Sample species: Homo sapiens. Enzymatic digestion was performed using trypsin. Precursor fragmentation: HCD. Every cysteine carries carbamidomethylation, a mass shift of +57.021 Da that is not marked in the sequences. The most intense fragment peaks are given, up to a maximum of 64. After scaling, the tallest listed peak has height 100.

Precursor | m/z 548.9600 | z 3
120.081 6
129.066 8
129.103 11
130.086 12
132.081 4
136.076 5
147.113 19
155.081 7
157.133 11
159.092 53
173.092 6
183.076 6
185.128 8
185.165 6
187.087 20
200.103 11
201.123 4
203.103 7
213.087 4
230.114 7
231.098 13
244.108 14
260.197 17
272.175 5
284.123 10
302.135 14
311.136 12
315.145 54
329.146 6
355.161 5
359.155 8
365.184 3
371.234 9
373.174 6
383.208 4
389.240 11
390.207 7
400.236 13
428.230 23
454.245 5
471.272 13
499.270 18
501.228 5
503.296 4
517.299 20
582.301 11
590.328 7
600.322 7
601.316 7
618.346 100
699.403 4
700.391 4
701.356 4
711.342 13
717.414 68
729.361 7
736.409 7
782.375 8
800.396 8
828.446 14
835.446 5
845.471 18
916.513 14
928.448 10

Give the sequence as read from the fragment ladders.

Precursor neutral mass is 1643.858 Da (m/z 548.9600, charge state 3+).

Stepping through the y ions from the C-terminus, beginning from water plus a proton (19.018):
y1 147.113: +128.095 = K
y2 260.197: +113.084 = L/I
y3 389.240: +129.043 = E
y4 517.299: +128.059 = Q
y5 618.346: +101.047 = T
y6 717.414: +99.068 = V
y7 845.471: +128.057 = Q
y8 916.513: +71.042 = A
Step from the last y ion to MH+: 728.35 = residues left unassigned

The b-ion series, read from the N-terminus, with a start of 1.007 (one proton):
b(n) 129.066: +128.059 = a gap that may be Q, or A + G (this step gives no order)
b(n) 315.145: +186.079 = W
b(n) 428.230: +113.085 = L/I
b(n) 499.270: +71.040 = A
b(n) 729.361: +230.091 = a gap that may be E + T, or M + V (this step gives no order)
b(n) 800.396: +71.035 = A
b(n) 928.448: +128.052 = Q

What the steps support is {128.059}WLA{230.091}AQVTQELK; they leave the rest open. Leu and Ile weigh the same, so both are written L.

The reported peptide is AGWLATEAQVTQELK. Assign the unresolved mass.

128.059: AG, 128.059 by calculation
230.091: TE, 230.090 by calculation
Whole peptide: calculated 1643.852 Da, measured 1643.858.

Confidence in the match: 0.99
What each peak is:
147.113,y1
260.197,y2
389.240,y3
517.299,y4
618.346,y5
717.414,y6
845.471,y7
916.513,y8
129.066,b2
315.145,b3
428.230,b4
499.270,b5
729.361,b7
800.396,b8
928.448,b9
129.103,y1-18
130.086,y1-17
371.234,y3-18
601.316,y5-17
699.403,y6-18
700.391,y6-17
828.446,y7-17
582.301,b6-18
711.342,b7-18
782.375,b8-18
400.236,a4
471.272,a5
155.081,int(AT-18)
157.133,int(LA-28)
173.092,int(AT)
185.128,int(LA)
200.103,int(AQ)
201.123,int(VT)
203.103,int(TE-28)
213.087,int(TE-18)
230.114,int(TQ)
231.098,int(TE)
244.108,int(GW)
284.123,int(ATE-18)
302.135,int(ATE)
311.136,int(EAQ-18)
329.146,int(EAQ)
359.155,int(TQE)
373.174,int(ATEA)
159.092,imm W